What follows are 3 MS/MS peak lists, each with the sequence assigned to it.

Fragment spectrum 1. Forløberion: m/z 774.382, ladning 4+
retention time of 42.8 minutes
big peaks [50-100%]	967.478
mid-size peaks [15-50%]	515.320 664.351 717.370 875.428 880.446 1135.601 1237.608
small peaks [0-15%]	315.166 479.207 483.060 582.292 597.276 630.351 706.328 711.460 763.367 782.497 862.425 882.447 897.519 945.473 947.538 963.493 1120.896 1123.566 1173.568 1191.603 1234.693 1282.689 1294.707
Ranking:
1) YSVEQVGVTVEFYGGELNGVSYSDPATVK (prob. 90%)
Molecular formula: C139H208N32O48
Cleavages seen: 13 of 28
Labelled peaks: 479.207 -> b4, 515.320 -> y5, 630.351 -> y6, 706.328 -> b6, 717.370 -> y7, 763.367 -> b7, 862.425 -> b8, 880.446 -> y8, 945.473 -> b9-H2O, 963.493 -> b9, 967.478 -> y9, 1123.566 -> y11, 1173.568 -> b11-H2O, 1191.603 -> b11, 1237.608 -> y12

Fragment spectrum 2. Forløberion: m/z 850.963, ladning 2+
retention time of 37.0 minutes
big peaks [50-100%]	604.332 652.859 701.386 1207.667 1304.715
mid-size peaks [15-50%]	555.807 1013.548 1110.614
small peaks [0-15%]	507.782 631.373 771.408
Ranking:
1) EGLPPPPPAVDLELEK (prob. 90%)
Molecular formula: C78H125N17O25
Cleavages seen: 6 of 15
Labelled peaks: 555.807 -> y10++, 604.332 -> y11++, 631.373 -> y5, 652.859 -> y12++, 701.386 -> y13++, 1013.548 -> y9, 1110.614 -> y10, 1207.667 -> y11, 1304.715 -> y12

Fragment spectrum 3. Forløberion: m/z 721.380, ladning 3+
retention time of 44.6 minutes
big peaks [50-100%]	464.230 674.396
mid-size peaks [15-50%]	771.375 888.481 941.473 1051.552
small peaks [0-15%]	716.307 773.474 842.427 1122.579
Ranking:
1) WIGGEDIVAVAYDVPIPGYK (prob. 90%)
Molecular formula: C103H152N22O29
Cleavages seen: 6 of 19
Labelled peaks: 674.396 -> y6, 771.375 -> b7, 888.481 -> y8, 941.473 -> b9, 1051.552 -> y9, 1122.579 -> y10

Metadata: The sample is from Arabidopsis thaliana. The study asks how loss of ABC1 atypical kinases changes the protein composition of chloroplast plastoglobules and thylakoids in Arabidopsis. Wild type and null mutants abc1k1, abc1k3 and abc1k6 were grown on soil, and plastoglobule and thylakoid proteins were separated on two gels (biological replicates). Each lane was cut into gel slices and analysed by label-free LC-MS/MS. Recorded for this sample: strain: Col-0; time: 2.5 weeks growth; medium: soil, 16 hour photoperiod. Proteolysis was carried out with trypsin. Acquisition instrument: Q Exactive.